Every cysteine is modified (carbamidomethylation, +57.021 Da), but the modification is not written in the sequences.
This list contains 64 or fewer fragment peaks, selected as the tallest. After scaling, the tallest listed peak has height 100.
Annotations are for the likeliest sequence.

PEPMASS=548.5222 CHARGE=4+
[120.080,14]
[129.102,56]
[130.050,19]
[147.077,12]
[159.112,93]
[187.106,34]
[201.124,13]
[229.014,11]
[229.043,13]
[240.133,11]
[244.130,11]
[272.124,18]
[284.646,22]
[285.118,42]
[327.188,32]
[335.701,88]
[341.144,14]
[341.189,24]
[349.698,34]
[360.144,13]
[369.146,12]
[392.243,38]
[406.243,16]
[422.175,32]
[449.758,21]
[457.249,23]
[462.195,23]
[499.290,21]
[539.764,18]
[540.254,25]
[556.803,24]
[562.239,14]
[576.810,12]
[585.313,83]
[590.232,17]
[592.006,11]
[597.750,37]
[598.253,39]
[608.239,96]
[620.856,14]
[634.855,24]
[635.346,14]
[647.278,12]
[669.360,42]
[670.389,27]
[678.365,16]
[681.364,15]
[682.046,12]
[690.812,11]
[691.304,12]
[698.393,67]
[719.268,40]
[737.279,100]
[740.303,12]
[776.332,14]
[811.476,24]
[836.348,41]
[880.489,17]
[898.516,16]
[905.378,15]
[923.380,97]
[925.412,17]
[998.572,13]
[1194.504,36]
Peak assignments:
mz,ion
285.118,y2 +HE
422.175,y3 +H
608.239,y5 +GE
737.279,y6 +E
369.146,y6^2+
836.348,y7 +V
923.380,y8 +S
462.195,y8^2+
1194.504,y11 +N(deam)GV
597.750,y11^2+
647.278,y12^2+ +V
690.812,y13^2+ +S
457.249,b4
585.313,b5 +Q
698.393,b6 +L
349.698,b6^2+
811.476,b7 +L
406.243,b7^2+
898.516,b8 +S
449.758,b8^2+
499.290,b9^2+ +V
556.803,b10^2+ +N(deam)
634.855,b12^2+ +GV
678.365,b13^2+ +S
130.050,y1-H2O
590.232,y5-H2O
719.268,y6-H2O
360.144,y6-H2O^2+
905.378,y8-H2O
284.646,b5-NH3^2+
681.364,b6-NH3
341.189,b6-NH3^2+
880.489,b8-H2O
576.810,b11-NH3^2+
669.360,b13-H2O^2+
159.112,int SV-CO
187.106,int SV
201.124,int LS
244.130,int GVS
272.124,int VN(deam)G
598.253,y11^2+ isotope
Top hit: KRGDQLLSVN(deam)GVSVEGEHHE
ID confidence: confident
PTMs: deamidation on N10; Mass error: -3.1 ppm; Matched intensity: 73%; Backbone bonds with an ion: 13 of 19; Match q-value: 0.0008; Neutral mass: 2190.060 Da; Order taken from the database: K1-D4, G11-V12, G16-E17, H19-E20

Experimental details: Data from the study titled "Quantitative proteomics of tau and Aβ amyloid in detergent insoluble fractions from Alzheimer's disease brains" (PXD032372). Sample species: Homo sapiens. Sample details: material: frontal cortex; clinical group: Alzheimer's disease. Protein digestion was performed with Lys-N. The instrument was Orbitrap Eclipse, and the fragmentation method was HCD.